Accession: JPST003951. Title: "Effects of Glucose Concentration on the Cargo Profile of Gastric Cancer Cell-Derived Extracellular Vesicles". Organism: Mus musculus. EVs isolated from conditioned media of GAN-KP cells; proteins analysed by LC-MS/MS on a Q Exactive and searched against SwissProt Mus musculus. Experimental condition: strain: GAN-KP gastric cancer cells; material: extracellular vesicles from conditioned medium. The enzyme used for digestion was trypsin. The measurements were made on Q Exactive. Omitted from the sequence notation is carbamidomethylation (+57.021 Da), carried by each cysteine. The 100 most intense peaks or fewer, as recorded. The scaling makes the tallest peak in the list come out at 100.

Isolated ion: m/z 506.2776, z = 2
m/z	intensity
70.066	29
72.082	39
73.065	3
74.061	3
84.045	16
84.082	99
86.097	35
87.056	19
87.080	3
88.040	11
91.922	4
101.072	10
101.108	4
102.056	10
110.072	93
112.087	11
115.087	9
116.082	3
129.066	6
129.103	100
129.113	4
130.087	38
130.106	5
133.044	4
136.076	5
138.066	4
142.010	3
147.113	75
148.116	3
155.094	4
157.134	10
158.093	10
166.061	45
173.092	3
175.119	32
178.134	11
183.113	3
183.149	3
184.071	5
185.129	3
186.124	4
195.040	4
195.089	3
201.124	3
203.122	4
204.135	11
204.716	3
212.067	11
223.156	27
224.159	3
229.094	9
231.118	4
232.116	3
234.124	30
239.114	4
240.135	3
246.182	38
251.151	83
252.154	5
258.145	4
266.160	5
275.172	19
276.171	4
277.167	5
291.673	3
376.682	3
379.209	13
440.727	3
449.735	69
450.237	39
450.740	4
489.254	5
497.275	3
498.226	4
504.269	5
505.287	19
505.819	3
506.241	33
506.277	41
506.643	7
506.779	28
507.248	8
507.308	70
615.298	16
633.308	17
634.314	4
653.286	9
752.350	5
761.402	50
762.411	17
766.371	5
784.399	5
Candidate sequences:
1. LHKEEEVK, probability 99%
Formula: C44H74N12O15
Mass error: +1.0 ppm
Explained intensity: 64%
Taxon: Mus musculus
Stretches of unproven order: none
Marked peaks: 72.082 V immonium | 84.045 E-H2O immonium | 84.082 K-NH3 immonium | 86.097 L/I immonium | 101.108 K immonium | 102.056 E immonium | 110.072 H immonium | 129.103 y1-H2O | 130.087 y1-NH3 | 130.106 y1-H2O M+1 | 147.113 y1 | 148.116 y1 M+1 | 223.156 a2 | 224.159 a2 M+1 | 240.135 int KE-H2O | 246.182 y2 | 251.151 b2 | 252.154 b2 M+1 | 258.145 int KE | 266.160 int HK | 440.727 y7-H2O²⁺ | 449.735 y7²⁺ | 450.237 y7²⁺ M+1 | 450.740 y7²⁺ M+2 | 497.275 precursor-H2O²⁺ | 504.269 y4 | 506.277 precursor²⁺ | 506.779 precursor²⁺ M+1 | 615.298 y5-H2O | 633.308 y5 | 634.314 y5 M+1 | 761.402 y6 | 762.411 y6 M+1 | 766.371 b6